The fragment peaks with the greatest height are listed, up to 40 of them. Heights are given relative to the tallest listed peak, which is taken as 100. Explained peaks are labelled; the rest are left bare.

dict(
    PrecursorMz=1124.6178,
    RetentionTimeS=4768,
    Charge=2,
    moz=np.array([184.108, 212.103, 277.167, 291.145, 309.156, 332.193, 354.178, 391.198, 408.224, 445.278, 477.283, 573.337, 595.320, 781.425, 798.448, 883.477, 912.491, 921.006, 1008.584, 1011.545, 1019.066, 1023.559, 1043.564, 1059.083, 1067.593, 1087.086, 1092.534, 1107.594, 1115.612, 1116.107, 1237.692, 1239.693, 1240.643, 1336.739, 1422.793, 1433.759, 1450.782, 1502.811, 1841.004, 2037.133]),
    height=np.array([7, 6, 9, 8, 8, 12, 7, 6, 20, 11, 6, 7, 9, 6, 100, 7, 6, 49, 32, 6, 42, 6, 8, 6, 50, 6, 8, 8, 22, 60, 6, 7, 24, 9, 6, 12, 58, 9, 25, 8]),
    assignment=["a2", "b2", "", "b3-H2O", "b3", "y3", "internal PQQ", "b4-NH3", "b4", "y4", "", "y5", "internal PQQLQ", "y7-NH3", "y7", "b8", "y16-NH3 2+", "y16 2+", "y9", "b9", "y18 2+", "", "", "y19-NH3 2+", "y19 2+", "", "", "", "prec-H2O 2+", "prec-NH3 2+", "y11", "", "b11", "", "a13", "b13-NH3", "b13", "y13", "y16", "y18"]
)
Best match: NPPVPQLHQTQPIPQQLQGK
Match confidence: 99%
Mods: none | Formula: C100H162N30O29 | Monoisotopic mass: 2247.2124 Da | Precursor mass error: +3.8 ppm | Bonds covered: 12 of 19 | Protein: Polyadenylate-binding protein (pAbp, P21187) | Protein positions: 531-550 | Taxon: Drosophila melanogaster

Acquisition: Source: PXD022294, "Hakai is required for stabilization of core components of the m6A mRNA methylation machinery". The sample was taken from Drosophila melanogaster. Conditions of this sample: strain: S2R+; material: cells; silac mix: Hakai knockdown (heavy) vs lacZ control knockdown (light), forward. Enzymatic digestion was performed using trypsin. Mass spectrometer Q Exactive Plus, fragmentation HCD.